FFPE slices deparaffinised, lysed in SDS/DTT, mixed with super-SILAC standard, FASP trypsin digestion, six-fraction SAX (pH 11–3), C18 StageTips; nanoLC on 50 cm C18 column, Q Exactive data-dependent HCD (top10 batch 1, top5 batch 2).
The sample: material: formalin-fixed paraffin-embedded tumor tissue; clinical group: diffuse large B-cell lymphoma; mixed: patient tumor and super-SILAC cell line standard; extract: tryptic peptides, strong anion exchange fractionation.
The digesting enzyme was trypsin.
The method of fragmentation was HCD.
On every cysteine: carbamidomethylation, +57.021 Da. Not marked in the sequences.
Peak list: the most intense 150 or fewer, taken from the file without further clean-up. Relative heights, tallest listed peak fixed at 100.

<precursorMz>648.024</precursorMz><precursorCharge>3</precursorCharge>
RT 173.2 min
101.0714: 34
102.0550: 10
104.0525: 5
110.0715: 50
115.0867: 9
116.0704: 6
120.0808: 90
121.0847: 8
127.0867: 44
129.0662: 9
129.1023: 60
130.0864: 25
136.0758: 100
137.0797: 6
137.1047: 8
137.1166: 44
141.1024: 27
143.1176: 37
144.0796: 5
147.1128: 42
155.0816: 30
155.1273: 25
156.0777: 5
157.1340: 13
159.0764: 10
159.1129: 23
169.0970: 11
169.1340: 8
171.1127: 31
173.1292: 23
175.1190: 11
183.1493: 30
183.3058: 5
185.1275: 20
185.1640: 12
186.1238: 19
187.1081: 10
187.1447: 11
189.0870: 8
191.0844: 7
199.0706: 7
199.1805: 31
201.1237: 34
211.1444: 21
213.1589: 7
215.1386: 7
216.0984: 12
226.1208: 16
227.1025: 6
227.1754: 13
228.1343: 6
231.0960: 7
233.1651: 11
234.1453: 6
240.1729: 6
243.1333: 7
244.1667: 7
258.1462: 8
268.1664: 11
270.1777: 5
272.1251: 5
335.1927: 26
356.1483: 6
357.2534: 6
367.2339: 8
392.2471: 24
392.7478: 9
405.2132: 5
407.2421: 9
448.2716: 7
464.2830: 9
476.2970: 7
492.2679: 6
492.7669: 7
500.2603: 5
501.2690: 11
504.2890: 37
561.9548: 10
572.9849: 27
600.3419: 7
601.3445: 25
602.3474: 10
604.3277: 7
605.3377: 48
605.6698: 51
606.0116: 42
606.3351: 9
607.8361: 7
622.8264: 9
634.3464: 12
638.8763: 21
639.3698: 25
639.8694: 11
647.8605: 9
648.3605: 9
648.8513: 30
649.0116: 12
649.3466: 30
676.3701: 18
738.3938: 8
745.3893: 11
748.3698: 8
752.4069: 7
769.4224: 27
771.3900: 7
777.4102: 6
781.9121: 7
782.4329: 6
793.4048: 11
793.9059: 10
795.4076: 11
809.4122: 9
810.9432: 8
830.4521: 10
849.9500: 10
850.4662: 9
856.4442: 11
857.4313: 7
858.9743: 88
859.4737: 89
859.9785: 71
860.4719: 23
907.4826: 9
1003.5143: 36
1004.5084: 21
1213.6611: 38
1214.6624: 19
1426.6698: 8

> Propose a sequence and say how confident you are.
AGPPGLVHPLFSPSHLTSK, confident, 99%

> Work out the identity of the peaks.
[(147.1128, "y1"), (234.1453, "y2"), (335.1927, "y3"), (448.2716, "y4"), (769.4224, "y7"), (856.4442, "y8"), (1003.5143, "y9"), (1213.6611, "y11"), (858.9743, "y16^2"), (572.9849, "y16^3"), (605.3377, "y17^3"), (129.0662, "b2"), (226.1208, "b3"), (129.1023, "y1-18"), (130.0864, "y1-17"), (752.4069, "y7-17"), (850.4662, "y16-17^2"), (101.0714, "a2"), (268.1664, "internal-PGL"), (272.1251, "internal-SPS"), (367.2339, "internal-PGLV"), (407.2421, "internal-GLVH"), (601.3445, "internal-PPGLVH"), (110.0715, "Imm-H"), (120.0808, "Imm-F"), (121.0847, "Imm-F isotope"), (602.3474, "internal-PPGLVH isotope"), (605.6698, "y17^3 isotope"), (859.4737, "y16^2 isotope"), (859.9785, "y16^2 2nd isotope"), (1214.6624, "y11 isotope")]